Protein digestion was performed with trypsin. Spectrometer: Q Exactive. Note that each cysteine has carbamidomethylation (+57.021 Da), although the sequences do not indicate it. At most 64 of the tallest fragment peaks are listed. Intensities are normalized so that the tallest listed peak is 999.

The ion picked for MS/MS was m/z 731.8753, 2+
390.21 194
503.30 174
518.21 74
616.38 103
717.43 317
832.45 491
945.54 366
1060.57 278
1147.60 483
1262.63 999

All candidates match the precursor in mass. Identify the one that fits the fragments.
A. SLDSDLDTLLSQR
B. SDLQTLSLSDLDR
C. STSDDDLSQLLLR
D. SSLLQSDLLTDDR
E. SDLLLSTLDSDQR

Pick A, SLDSDLDTLLSQR. The b and y ion matches total 10 for A, 1 for B, 0 for C, 0 for D and 1 for E.

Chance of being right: 99%
Assigned peaks: 390.21 is y3+, 503.30 is y4+, 518.21 is b5+, 616.38 is y5+, 717.43 is y6+, 832.45 is y7+, 945.54 is y8+, 1060.57 is y9+, 1147.60 is y10+, 1262.63 is y11+